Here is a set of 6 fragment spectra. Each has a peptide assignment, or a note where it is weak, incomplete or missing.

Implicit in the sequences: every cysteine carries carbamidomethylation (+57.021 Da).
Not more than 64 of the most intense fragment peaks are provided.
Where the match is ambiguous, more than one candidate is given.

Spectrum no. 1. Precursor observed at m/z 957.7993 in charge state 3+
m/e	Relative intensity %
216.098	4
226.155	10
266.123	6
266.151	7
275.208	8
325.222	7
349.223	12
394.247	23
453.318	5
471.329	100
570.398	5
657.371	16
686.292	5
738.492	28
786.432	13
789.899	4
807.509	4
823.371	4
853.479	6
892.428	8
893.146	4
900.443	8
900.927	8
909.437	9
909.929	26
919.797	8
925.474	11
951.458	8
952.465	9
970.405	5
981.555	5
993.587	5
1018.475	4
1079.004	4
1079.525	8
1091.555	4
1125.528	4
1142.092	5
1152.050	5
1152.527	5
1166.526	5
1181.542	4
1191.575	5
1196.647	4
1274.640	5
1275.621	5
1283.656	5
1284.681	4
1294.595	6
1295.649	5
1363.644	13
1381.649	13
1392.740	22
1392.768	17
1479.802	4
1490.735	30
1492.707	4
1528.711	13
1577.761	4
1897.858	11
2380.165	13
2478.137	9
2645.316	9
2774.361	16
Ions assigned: 275.208 -> y2; 471.329 -> y4; 570.398 -> y5; 738.492 -> y7; 1091.555 -> y9; 1490.735 -> y13; 1577.761 -> y14; 2478.137 -> y22; 226.155 -> b2; 394.247 -> b4; 951.458 -> b9; 1079.525 -> b10; 1294.595 -> b12; 1381.649 -> b13; 453.318 -> y4-H2O; 807.509 -> y8-H3PO4; 993.587 -> y9-H3PO4; 1392.768 -> y13-H3PO4; 1479.802 -> y14-H3PO4; 952.465 -> y17-NH3++; 2380.165 -> y22-H3PO4; 1274.640 -> y24-H3PO4++; 2645.316 -> y25-H3PO4; 657.371 -> b7-H3PO4; 853.479 -> b9-H3PO4; 981.555 -> b10-H3PO4; 1196.647 -> b12-H3PO4; 1283.656 -> b13-H3PO4; 1363.644 -> b13-H2O; 1018.475 -> b19-H3PO4++; 1152.050 -> b22-H3PO4++; 216.098 -> internal-QS; 266.151 -> internal-PPA; 325.222 -> internal-PVK; 686.292 -> internal-PPS[Phospho]PVQ
Top hit: KPPAPPS[Phospho]PVQSQSPSTNWS[Phospho]PAVPVKK (prob. 0.99)
Precursor error: -0.3 ppm | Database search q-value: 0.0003 | Source protein: Serine/arginine repetitive matrix protein 1 (SRRM1, Q8IYB3)

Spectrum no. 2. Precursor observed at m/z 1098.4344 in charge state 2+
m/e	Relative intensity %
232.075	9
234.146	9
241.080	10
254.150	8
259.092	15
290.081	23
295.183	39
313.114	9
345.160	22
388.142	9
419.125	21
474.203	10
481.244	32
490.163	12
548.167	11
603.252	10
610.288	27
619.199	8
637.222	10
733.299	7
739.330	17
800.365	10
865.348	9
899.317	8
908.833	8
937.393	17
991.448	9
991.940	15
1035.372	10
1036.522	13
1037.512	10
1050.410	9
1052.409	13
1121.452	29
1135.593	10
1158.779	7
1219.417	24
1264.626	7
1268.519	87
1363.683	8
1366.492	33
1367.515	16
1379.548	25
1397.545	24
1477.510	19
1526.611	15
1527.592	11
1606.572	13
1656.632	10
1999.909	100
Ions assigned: 234.146 -> y2; 1036.522 -> y9; 1135.593 -> y10; 1264.626 -> y11; 1363.683 -> y12; 313.114 -> b3
Top hit: [Gln->pyro-Glu]-QSNAS[Phospho]S[Phospho]DVEVEEKETSVSK (prob. 0.80)

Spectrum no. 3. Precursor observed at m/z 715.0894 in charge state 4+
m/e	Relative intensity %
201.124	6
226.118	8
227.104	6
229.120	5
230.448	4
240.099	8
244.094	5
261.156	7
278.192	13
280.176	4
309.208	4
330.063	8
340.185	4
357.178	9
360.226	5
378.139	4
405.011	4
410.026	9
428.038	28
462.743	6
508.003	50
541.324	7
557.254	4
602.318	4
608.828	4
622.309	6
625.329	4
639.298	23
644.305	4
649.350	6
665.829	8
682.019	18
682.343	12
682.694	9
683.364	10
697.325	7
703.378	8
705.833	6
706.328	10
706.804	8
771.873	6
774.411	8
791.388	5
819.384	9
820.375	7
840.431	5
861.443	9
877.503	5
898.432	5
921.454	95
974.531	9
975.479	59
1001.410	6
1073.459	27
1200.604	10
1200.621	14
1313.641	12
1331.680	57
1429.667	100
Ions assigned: 261.156 -> y2; 360.226 -> y3; 703.378 -> y6; 774.411 -> y7; 861.443 -> y8; 974.531 -> y9; 1200.621 -> y11; 898.432 -> y16++; 820.375 -> b7; 240.099 -> b2-NH3
Top hit: QQSS[Phospho]PLVNKEEEHAPELSANQTVNK (prob. 0.70); QQS[Phospho]SPLVNKEEEHAPELSANQTVNK (prob. 0.20)
Source protein: G patch domain-containing protein 1 (GPATCH1, Q9BRR8)

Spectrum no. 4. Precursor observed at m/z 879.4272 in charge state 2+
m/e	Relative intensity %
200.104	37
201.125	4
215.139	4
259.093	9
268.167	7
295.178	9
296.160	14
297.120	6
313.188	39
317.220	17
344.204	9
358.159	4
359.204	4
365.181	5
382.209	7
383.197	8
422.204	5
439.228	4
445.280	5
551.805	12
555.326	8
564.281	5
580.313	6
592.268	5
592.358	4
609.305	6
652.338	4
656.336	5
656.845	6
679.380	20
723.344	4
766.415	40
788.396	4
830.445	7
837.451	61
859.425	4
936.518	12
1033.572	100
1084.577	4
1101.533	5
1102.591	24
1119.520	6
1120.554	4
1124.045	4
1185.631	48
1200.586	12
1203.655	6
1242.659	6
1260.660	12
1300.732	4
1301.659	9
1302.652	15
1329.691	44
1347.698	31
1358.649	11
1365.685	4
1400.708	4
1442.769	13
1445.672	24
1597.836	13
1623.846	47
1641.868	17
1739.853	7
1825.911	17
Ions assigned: 317.220 -> y3; 445.280 -> y4; 679.380 -> y6; 766.415 -> y7; 837.451 -> y8; 936.518 -> y9; 1033.572 -> y10; 1358.649 -> y13; 1445.672 -> y14; 723.344 -> y14++; 200.104 -> b2; 313.188 -> b3; 1102.591 -> y11-H3PO4; 551.805 -> y11-H3PO4++; 1260.660 -> y13-H3PO4; 1347.698 -> y14-H3PO4; 295.178 -> b3-H2O; 296.160 -> b3-NH3; 382.209 -> b4-H2O; 383.197 -> b4-NH3; 439.228 -> b5-H2O; 830.445 -> p-H3PO4++; 201.125 -> internal-IS; 268.167 -> internal-PVA
Top hit: QAISGTS[Phospho]PVASSFQGIK (prob. 0.99)
Precursor error: +0.1 ppm | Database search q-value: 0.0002 | Source protein: Breast cancer type 2 susceptibility protein (BRCA2, P51587)

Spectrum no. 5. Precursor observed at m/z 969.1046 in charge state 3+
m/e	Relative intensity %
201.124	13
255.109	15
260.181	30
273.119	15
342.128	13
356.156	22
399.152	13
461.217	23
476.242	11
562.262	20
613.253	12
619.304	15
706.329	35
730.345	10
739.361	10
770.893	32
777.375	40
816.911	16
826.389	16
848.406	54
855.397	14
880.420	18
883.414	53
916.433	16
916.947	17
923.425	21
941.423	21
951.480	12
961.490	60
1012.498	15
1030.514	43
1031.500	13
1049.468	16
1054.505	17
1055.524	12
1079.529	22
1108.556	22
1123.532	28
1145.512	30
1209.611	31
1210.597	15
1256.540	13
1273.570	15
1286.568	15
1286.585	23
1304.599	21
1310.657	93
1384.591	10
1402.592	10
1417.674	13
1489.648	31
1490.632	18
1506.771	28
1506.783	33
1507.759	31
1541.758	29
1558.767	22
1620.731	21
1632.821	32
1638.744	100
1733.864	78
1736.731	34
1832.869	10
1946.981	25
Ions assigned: 461.217 -> y4; 1049.468 -> y9; 1736.731 -> y16; 399.152 -> b4; 1055.524 -> b20++; 951.480 -> y9-H3PO4; 476.242 -> y9-H3PO4++; 1286.568 -> y12-H3PO4; 1638.744 -> y16-H3PO4; 855.397 -> y17-H3PO4++; 880.420 -> b8-H2O
Top hit: GPEDSWLLLSAPGPTPAS[Phospho]PRPAS[Phospho]PCGK (prob. 0.70); GPEDSWLLLSAPGPT[Phospho]PASPRPAS[Phospho]PCGK (prob. 0.20)
Source protein: Nuclear factor of activated T-cells, cytoplasmic 4 (NFATC4, Q14934)

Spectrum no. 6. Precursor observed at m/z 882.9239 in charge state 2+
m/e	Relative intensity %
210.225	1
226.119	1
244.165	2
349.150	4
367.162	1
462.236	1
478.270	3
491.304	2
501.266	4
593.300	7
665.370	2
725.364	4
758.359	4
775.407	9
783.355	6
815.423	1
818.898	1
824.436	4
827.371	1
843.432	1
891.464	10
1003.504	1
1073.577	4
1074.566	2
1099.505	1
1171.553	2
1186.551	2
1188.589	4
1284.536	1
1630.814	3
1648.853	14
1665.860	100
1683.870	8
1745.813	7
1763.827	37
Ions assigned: 244.165 -> y2; 783.355 -> y15++
Top hit: KAPAGPSLEETSVSS[Phospho]PK (prob. 0.20); KAPAGPSLEETSVS[Phospho]SPK (prob. 0.15); KAPAGPSLEETS[Phospho]VSSPK (prob. 0.10); KAPAGPSLEET[Phospho]SVSSPK (prob. 0.05)

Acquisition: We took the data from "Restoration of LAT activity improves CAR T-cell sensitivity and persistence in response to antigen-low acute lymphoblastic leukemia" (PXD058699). Sample source (organism): Homo sapiens. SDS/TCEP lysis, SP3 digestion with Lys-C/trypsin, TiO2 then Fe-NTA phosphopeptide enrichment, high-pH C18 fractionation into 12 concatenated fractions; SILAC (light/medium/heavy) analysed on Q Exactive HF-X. Proteolysis was carried out with trypsin. The measurements were made on Q Exactive HF-X. Where isotope peaks gave a fragment's charge, it was converted to its singly charged m/z.